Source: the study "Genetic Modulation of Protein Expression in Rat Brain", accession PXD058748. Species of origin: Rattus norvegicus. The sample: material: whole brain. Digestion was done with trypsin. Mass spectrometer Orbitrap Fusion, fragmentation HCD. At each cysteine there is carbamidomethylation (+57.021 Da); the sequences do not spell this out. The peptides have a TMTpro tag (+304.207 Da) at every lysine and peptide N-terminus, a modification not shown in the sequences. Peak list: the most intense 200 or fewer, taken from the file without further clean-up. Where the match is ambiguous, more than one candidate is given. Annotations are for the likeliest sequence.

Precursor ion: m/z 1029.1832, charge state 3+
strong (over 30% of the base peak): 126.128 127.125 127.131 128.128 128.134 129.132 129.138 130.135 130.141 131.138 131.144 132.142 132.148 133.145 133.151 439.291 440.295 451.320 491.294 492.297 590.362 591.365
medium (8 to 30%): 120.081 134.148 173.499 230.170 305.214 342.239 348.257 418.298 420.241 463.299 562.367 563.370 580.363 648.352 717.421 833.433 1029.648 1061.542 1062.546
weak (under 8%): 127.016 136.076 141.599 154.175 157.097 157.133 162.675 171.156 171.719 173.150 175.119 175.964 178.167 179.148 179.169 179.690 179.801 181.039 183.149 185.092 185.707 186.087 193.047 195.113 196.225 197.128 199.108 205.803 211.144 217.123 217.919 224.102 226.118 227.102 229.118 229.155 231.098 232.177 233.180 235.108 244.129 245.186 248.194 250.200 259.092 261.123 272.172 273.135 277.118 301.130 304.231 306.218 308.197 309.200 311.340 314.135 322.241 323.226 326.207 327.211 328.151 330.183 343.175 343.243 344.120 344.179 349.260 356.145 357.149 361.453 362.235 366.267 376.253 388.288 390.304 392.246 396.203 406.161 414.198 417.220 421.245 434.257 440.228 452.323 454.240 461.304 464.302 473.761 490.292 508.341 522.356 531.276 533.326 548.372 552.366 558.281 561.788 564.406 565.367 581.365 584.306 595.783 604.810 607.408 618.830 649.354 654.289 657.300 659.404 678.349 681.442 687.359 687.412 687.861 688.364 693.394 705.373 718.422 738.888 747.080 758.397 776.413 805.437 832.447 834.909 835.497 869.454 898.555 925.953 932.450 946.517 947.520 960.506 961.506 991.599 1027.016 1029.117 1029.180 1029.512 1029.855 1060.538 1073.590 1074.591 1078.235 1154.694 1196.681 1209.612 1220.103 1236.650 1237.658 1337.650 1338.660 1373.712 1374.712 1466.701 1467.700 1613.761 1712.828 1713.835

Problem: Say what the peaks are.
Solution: 120.081 Imm-F, 126.128 reporter, 127.125 reporter, 127.131 reporter, 128.128 reporter, 128.134 reporter, 129.132 reporter, 129.138 reporter, 130.135 reporter, 130.141 reporter, 131.138 reporter, 131.144 reporter, 132.142 reporter, 132.148 reporter, 133.145 reporter, 133.151 reporter, 134.148 reporter, 136.076 Imm-Y, 305.214 intact tag, 306.218 intact tag iso1, 392.246 a1, 406.161 int(FEE), 414.198 int(LDGQ), 420.241 b1, 421.245 b1 iso1, 451.320 y1, 452.323 y1 iso1, 533.326 b2, 580.363 y2, 581.365 y2 iso1, 618.830 y7^2+, 648.352 b3, 649.354 b3 iso1, 678.349 y8-H2O^2+, 687.359 y8^2+, 687.861 y8^2+ iso1, 688.364 y8^2+ iso2, 705.373 b4, 717.421 y3, 718.422 y3 iso1, 805.437 a5, 832.447 y4, 833.433 b5, 946.517 b6, 947.520 b6 iso1, 960.506 y5, 961.506 y5 iso1, 1029.180 p^3+, 1029.512 p^3+ iso1, 1029.855 p^3+ iso2, 1061.542 b7, 1062.546 b7 iso1, 1073.590 y6, 1074.591 y6 iso1, 1236.650 y7, 1237.658 y7 iso1, 1337.650 b9, 1338.660 b9 iso1, 1373.712 y8, 1374.712 y8 iso1, 1466.701 b10, 1467.700 b10 iso1, 1613.761 b11, 1712.828 b12, 1713.835 b12 iso1

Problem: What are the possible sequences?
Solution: DLDGQLDFEEFVHYLQDHEK
Confidence in the match: confident, 99%

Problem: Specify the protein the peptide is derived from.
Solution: Mitochondrial adenyl nucleotide antiporter SLC25A25 (Slc25a25, Q8K3P6), residues 62 to 81.

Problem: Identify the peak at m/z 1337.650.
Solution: m/z 1337.650 represents b9, namely the first 9 residues (DLDGQLDFE), charge 1+.